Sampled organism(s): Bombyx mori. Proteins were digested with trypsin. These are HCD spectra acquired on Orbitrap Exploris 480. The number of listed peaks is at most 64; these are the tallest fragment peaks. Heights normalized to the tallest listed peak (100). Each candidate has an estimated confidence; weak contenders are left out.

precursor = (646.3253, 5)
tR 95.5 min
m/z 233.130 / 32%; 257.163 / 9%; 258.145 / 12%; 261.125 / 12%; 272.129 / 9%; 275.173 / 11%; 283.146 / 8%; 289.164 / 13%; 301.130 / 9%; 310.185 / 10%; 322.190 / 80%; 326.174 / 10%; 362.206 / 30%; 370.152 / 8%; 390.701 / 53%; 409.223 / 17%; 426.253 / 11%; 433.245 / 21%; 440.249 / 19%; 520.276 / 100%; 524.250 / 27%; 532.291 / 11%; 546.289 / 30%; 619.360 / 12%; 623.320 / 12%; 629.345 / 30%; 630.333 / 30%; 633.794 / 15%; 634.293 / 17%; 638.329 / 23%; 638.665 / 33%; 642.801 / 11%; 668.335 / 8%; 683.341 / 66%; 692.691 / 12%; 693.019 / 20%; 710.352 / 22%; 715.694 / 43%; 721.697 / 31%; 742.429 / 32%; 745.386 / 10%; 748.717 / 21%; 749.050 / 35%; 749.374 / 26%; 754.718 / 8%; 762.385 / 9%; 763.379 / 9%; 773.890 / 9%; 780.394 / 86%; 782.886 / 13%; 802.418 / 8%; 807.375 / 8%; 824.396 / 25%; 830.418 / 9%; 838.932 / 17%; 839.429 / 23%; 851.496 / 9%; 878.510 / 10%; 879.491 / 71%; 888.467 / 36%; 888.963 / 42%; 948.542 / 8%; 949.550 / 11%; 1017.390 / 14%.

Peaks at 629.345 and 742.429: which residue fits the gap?
The distance between the peaks is 113.084, which fits the residue mass of leucine or isoleucine (L/I), 113.084.

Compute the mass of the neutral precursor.
3226.590 Da, obtained as 5 × (m/z − 1.00728).

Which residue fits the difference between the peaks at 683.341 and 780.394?
The observed gap, 97.053, agrees with the residue mass of proline (P), 97.053.

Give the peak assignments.
internal PY-CO 233.130
y2-H2O 257.163
y2-NH3 258.145
internal PY 261.125
y2 275.173
internal HY 301.130
internal VEP 326.174
y3 362.206
y7^2 390.701
y4 433.245
b7^2 440.249
y5 520.276
b4 532.291
b9^2 546.289
b5 629.345
b16^3 638.329
b16^3 13C 638.665
y6 683.341
b17^3 692.691
b18^3 721.697
b6 742.429
b19^3 754.718
y7-H2O 762.385
y7 780.394
b14-NH3^2 830.418
b14^2 838.932
b14^2 13C 839.429
a7 851.496
b7 879.491
b15^2 888.467
b15^2 13C 888.963

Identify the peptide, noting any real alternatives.
* FRVEPLHPDQDQTLVHYSVWPYSASQK | confident